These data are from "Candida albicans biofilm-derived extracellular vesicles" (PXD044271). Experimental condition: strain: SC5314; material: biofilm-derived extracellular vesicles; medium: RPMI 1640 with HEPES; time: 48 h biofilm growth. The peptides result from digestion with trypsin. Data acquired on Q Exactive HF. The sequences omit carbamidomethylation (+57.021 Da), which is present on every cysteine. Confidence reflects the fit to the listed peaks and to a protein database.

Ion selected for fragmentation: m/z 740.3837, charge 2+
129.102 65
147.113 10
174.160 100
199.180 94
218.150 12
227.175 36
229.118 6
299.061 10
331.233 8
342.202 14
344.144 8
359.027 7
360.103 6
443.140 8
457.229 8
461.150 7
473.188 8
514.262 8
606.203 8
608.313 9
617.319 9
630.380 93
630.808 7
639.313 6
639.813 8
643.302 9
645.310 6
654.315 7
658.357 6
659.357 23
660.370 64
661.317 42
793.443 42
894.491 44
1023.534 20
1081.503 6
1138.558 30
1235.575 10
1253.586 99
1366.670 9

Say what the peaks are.
y1	147.113
y2	218.150
y3	331.233
y6	630.380
y7	793.443
y8	894.491
y9	1023.534
y10	1138.558
y11	1253.586
y12	1366.670
b2	227.175
b3	342.202
b4	457.229
y1-H2O	129.102
y11-H2O	1235.575
a2	199.180
int LD	229.118
int LDD	344.144
int DDE	360.103
int DDET	461.150
int LDDE	473.188

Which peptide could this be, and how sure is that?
{"LLDDETYPTTIAK": "99%"}

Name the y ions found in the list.
y1, y2, y3, y6, y7, y8, y9, y10, y11 and y12.